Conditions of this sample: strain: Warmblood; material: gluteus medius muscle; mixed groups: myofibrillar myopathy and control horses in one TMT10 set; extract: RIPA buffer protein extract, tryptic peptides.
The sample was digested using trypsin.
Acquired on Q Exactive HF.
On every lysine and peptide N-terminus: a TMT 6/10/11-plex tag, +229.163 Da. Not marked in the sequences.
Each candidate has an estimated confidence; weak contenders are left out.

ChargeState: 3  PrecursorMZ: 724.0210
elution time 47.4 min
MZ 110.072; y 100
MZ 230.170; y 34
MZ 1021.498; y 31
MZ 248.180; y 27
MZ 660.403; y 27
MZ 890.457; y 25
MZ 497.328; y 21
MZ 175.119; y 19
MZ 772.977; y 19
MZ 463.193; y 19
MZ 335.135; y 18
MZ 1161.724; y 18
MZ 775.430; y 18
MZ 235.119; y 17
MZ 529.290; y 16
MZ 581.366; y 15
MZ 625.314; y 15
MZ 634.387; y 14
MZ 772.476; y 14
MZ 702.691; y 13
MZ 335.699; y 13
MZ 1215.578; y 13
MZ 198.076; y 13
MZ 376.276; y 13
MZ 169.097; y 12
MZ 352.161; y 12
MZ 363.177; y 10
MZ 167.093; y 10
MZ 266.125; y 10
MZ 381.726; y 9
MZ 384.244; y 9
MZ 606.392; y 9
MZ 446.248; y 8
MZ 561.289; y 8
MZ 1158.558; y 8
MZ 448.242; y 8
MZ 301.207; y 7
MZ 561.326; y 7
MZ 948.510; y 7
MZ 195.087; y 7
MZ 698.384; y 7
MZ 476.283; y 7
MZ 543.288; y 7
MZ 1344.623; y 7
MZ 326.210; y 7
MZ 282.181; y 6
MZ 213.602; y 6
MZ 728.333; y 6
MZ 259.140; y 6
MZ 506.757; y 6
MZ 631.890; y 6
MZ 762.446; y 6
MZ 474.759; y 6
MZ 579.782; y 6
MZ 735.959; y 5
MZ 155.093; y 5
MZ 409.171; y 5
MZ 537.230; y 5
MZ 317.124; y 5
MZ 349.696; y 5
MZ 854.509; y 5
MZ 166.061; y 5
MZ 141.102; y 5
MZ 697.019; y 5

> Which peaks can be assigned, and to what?
y1 (175.12); y4 (476.28); y6 (660.40); y7 (775.43); y8 (890.46); y9 (1021.50); y10 (1158.56); y10++ (579.78); y11 (1215.58); y12 (1344.62); b1 (301.21); b2 (448.24); b3 (561.33); b4 (698.38); b4++ (349.70); b7++ (506.76); y2-NH3 (259.14); y13-NH3++ (728.33); b2-CH4SO (384.24); b3-CH4SO (497.33); b4-CH4SO (634.39); b5-CH4SO (762.45); b7-CH4SO (948.51); prec-CH4SO+++ (702.69); immonium H (110.07); whole tag (230.17)

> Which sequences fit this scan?
AM(+15.99)LHQEGHMDDALSLTR [0.99]

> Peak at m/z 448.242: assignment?
The ion observed at m/z 448.242 is b2. It represents the first 2 residues (AM), charge 1+.

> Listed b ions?
b1, b2, b3, b4 and b7.

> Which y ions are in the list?
y1, y4, y6, y7, y8, y9, y10, y11 and y12.